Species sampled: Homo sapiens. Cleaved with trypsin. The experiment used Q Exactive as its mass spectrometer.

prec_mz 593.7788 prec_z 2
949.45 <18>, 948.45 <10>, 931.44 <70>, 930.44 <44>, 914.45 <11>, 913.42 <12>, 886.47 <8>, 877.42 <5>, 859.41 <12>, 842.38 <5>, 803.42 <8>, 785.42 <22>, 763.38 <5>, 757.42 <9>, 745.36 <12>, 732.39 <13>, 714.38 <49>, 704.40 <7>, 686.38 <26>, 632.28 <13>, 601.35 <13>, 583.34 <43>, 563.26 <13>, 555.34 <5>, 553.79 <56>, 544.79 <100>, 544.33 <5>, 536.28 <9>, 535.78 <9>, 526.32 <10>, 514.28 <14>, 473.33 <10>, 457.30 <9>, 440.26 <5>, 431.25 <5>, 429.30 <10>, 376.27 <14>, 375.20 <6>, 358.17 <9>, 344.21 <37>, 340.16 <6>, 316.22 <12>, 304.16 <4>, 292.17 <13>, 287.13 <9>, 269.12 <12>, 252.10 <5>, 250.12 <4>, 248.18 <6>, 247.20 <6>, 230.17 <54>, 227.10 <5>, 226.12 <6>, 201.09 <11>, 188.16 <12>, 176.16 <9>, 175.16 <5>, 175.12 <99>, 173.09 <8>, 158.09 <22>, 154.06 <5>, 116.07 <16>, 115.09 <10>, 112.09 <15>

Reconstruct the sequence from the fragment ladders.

The 2+ precursor at m/z 593.7788 corresponds to a neutral mass of 1185.543 Da.

Starting from water plus a proton (19.018), the y series reads from the C-terminus:
y1 175.12: +156.10 = R
y2 304.16: +129.04 = E
y3 375.20: +71.04 = A
y5 563.26: +188.06 = possibly G + M, or S + T (order not shown)
From: last y ion; to: whole peptide (MH+); difference: 623.29 = an unresolved gap

Reading the b ions from the N-terminus, with a proton (1.007) as the start:
b1 344.21: +343.20 = N with the terminal +229.16
b2 457.30: +113.09 = L/I

Between the cleavages of b 457.30 and y 563.26, by the precursor mass: 167.00 = S(+79.97)

Result: [TMT6plex]-NLS[Phospho][188.06 Da]AER, incomplete where a mass is shown. Read L as L or I.

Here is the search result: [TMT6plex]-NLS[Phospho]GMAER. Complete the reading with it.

Gap 188.06 -> GM (188.062)
Total: 1185.542 Da calculated, 1185.543 Da from the precursor.

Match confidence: 99%
Peak annotations:
  112.09 R-17 immonium
  158.09 y_1-17
  173.09 internal AE-28
  175.12 y_1
  201.09 internal AE
  230.17 tag ion
  287.13 y_2-17
  304.16 y_2
  316.22 a_1
  344.21 b_1
  358.17 y_3-17
  375.20 y_3
  429.30 a_2
  457.30 b_2
  526.32 b_3-98
  544.79 p-98(2+)
  563.26 y_5
  583.34 b_4-98
  632.28 y_6-98
  714.38 b_5-98
  745.36 y_7-98
  785.42 b_6-98